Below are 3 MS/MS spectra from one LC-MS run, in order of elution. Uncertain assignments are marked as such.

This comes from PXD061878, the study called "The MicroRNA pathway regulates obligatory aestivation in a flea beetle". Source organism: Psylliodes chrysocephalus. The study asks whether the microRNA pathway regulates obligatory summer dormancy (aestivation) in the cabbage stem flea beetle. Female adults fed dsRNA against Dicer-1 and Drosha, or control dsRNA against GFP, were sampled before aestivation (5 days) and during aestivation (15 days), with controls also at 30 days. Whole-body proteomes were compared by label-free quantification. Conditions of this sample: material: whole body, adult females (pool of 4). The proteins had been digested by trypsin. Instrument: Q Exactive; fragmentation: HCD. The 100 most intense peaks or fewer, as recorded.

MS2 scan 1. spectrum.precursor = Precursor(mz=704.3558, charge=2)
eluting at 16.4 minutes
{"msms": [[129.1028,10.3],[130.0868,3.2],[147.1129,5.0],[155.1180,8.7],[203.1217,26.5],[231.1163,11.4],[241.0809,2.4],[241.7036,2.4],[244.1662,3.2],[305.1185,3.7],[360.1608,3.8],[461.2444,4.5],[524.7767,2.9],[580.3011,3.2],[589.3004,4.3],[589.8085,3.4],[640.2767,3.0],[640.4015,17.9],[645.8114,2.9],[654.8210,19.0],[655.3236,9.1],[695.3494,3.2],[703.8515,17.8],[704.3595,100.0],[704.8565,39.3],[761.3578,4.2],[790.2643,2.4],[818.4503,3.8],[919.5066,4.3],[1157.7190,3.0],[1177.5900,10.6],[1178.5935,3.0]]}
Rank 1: VMEETAKEETIK 95%
Modifications: none; Share of listed intensity explained: 78%; Cleavages seen: 6 of 11; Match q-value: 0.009
Ions assigned: 129.1028 y1-H2O, 130.0868 y1-NH3, 147.1129 y1, 203.1217 a2, 231.1163 b2, 360.1608 b3, 524.7767 y9²⁺, 580.3011 y10-H2O²⁺, 589.3004 y10²⁺, 645.8114 y11-H2O²⁺, 654.8210 y11²⁺, 655.3236 y11²⁺ M+1, 695.3494 precursor-H2O²⁺, 704.3595 precursor²⁺, 704.8565 precursor²⁺ M+1, 818.4503 y7, 919.5066 y8, 1177.5900 y10, 1178.5935 y10 M+1

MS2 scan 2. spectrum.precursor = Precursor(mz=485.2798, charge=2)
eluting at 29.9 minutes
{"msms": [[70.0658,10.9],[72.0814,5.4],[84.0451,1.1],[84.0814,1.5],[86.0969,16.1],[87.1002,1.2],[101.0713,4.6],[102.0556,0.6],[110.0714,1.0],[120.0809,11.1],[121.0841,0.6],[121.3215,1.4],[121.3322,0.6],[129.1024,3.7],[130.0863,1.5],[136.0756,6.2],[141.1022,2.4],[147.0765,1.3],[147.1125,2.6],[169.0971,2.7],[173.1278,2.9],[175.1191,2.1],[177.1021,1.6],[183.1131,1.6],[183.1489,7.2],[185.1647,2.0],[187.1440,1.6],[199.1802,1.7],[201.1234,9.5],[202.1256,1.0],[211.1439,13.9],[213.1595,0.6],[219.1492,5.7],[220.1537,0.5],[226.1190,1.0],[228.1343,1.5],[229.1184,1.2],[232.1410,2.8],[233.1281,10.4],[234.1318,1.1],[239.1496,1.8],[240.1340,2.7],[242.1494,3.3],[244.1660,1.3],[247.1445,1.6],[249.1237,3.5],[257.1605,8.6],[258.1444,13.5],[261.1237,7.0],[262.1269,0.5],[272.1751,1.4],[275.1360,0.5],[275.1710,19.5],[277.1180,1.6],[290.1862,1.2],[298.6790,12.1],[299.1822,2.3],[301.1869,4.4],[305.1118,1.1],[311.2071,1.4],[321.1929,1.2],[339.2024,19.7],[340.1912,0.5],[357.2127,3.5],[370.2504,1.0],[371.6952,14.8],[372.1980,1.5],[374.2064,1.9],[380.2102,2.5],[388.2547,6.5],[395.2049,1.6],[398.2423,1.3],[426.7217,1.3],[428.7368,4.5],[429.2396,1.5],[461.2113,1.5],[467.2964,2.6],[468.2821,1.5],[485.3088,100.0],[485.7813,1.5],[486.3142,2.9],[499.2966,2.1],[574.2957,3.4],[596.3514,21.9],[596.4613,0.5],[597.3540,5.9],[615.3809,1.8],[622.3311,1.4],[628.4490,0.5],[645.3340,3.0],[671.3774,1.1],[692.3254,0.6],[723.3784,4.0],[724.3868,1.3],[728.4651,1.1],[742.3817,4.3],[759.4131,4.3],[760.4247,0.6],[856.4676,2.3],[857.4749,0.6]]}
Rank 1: IPYPGGPIR 50%
Ions assigned: 70.0658 imm. P, 86.0969 imm. L/I, 87.1002 imm. L/I M+1, 136.0756 imm. Y, 175.1191 y1, 183.1489 a2, 211.1439 b2, 298.6790 y6²⁺, 299.1822 y6²⁺ M+1, 371.6952 y7-NH3²⁺, 372.1980 y7-NH3²⁺ M+1, 374.2064 b3, 380.2102 y7²⁺, 428.7368 y8²⁺, 429.2396 y8²⁺ M+1, 499.2966 y5, 596.3514 y6, 597.3540 y6 M+1, 742.3817 y7-NH3, 759.4131 y7, 856.4676 y8, 857.4749 y8 M+1

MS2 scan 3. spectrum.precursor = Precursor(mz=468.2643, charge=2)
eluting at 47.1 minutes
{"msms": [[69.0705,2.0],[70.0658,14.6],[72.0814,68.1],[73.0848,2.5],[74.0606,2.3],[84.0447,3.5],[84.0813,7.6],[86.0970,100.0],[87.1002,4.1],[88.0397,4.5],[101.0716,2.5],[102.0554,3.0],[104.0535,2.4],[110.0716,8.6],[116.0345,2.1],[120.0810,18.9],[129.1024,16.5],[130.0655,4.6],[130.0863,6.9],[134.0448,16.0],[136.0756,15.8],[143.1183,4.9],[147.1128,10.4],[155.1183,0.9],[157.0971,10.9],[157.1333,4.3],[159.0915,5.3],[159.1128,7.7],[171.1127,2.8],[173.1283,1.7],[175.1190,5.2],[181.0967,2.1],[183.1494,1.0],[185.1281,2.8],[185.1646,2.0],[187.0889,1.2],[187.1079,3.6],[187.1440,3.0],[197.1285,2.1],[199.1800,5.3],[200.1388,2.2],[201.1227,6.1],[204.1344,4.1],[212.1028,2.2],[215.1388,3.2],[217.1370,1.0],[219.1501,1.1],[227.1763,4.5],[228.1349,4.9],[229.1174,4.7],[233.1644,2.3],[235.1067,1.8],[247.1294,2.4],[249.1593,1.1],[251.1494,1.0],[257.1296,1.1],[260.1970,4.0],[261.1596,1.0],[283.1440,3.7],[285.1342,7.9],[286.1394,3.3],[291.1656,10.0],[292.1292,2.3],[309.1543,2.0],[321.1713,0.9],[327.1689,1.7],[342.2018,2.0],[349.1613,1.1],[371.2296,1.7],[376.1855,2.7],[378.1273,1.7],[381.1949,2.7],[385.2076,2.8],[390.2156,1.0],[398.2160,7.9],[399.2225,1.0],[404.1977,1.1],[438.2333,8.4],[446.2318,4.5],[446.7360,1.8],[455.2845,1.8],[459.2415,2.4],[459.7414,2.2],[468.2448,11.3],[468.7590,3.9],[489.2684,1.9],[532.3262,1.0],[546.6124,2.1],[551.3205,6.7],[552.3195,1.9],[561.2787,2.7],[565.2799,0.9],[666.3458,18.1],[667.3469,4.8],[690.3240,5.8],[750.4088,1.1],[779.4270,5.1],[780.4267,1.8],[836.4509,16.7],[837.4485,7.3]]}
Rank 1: VGDIQYLK 60%
Ions assigned: 72.0814 imm. V, 73.0848 imm. V M+1, 84.0447 imm. Q-NH3, 84.0813 imm. K-NH3, 86.0970 imm. L/I, 87.1002 imm. L/I M+1, 88.0397 imm. D, 101.0716 imm. Q, 129.1024 a2, 130.0863 y1-NH3, 136.0756 imm. Y, 147.1128 y1, 157.0971 b2, 201.1227 internal DI-CO, 229.1174 internal DI, 260.1970 y2, 286.1394 internal GDI, 292.1292 internal QY, 385.2076 b4, 390.2156 y6²⁺, 551.3205 y4, 552.3195 y4 M+1, 779.4270 y6, 780.4267 y6 M+1, 836.4509 y7, 837.4485 y7 M+1